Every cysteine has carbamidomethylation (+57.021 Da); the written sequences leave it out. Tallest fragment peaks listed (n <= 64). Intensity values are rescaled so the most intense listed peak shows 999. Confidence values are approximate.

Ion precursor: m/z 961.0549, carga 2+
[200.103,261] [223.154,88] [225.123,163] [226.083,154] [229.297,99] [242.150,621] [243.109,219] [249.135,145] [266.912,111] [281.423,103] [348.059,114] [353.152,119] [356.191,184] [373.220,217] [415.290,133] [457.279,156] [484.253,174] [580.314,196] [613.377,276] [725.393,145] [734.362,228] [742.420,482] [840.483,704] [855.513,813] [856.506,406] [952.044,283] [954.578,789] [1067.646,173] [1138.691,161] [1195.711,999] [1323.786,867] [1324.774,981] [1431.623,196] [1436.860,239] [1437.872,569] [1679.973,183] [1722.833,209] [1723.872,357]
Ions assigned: 457.279 (y_4); 613.377 (y_5); 742.420 (y_6); 855.513 (y_7); 954.578 (y_8); 1067.646 (y_9); 1138.691 (y_10); 1195.711 (y_11); 1323.786 (y_12); 1436.860 (y_13); 242.150 (b_2); 356.191 (b_3); 484.253 (b_4); 725.393 (b_6); 225.123 (b_2-NH3); 580.314 (b_5-NH3); 952.044 (precursor-NH3(2+)); 243.109 (int. QN); 1437.872 (y_13 13C)
First choice: LQNQLQGAIVIERPNVK at M+1 (90%)
Bond coverage: 12 of 16
Species: Homo sapiens
Order not fixed by the main ion series: L1-Q2, P14-K17

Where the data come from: Sample: Homo sapiens. The proteins were cleaved with trypsin. Fragmentation mode: HCD.